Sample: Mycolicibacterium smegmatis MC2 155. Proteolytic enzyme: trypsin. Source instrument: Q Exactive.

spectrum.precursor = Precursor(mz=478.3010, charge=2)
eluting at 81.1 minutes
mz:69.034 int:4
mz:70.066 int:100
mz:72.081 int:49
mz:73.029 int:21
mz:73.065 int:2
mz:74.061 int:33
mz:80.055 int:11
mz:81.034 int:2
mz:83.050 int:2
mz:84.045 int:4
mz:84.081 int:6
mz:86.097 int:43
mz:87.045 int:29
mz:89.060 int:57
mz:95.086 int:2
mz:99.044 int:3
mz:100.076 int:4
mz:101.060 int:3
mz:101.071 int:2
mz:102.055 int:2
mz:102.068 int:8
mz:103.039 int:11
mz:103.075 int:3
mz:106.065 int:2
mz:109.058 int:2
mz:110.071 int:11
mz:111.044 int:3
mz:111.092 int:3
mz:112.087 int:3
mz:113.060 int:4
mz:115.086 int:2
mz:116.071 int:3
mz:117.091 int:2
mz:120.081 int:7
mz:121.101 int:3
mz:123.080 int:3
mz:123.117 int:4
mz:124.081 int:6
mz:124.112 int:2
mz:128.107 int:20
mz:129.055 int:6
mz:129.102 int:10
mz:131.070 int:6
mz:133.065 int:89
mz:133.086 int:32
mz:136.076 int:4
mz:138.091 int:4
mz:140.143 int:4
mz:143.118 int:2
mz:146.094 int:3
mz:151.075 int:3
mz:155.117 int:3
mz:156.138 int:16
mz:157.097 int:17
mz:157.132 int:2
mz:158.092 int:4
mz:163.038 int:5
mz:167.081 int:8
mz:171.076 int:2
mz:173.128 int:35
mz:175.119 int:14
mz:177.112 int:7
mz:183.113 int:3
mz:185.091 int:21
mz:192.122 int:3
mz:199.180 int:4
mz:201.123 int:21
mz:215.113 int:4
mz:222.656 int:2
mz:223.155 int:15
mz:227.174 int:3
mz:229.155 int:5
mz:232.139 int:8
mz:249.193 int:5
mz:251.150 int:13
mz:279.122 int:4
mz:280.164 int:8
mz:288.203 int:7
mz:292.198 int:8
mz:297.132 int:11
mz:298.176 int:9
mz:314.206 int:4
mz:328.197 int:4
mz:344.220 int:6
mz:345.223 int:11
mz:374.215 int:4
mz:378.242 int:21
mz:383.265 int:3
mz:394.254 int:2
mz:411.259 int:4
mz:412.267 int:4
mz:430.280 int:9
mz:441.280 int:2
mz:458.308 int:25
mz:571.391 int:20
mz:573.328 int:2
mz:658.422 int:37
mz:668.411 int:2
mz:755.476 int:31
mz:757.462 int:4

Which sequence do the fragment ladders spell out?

The precursor m/z of 478.3010 at charge 2+ translates to a neutral mass of 954.587 Da.

y series, C-terminal end first, starting from the mass of water plus a proton (19.018):
y1 175.119: +156.101 = R
y2 232.139: +57.020 = G
y3 345.223: +113.084 = L/I
y4 458.308: +113.085 = L/I
y5 571.391: +113.083 = L/I
y6 658.422: +87.031 = S
y7 755.476: +97.054 = P
Spacing between the final y ion and MH+: 200.12 = perhaps L/I + S, or T + V (order unknown)

b ladder, read from the N-terminal end, beginning with a proton (1.007):
b2 201.123: +200.116 = perhaps L/I + S, or T + V (order unknown)
b3 298.176: +97.053 = P

These singly charged ions give only part of the sequence: <gap 200.116>PSLLLGR. I and L are not distinguished.

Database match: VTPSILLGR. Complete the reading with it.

200.116: VT, 200.116 by calculation
The whole peptide comes to 954.586 Da, against 954.587 measured.

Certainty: 0.99
Ion assignments: 70.066 [imm. P] | 72.081 [imm. V] | 74.061 [imm. T] | 86.097 [imm. L/I] | 112.087 [imm. R-NH3] | 157.097 [int. PS-CO] | 158.092 [y1-NH3] | 167.081 [int. PS-H2O] | 173.128 [a2] | 175.119 [y1] | 183.113 [b2-H2O] | 185.091 [int. PS] | 199.180 [int. IL-CO] | 201.123 [b2] | 215.113 [y2-NH3] | 227.174 [int. IL] | 232.139 [y2] | 280.164 [b3-H2O] | 298.176 [b3] | 314.206 [int. SIL] | 328.197 [y3-NH3] | 345.223 [y3] | 378.242 [y7²⁺] | 411.259 [int. PSIL] | 441.280 [y4-NH3] | 458.308 [y4] | 571.391 [y5] | 658.422 [y6] | 755.476 [y7]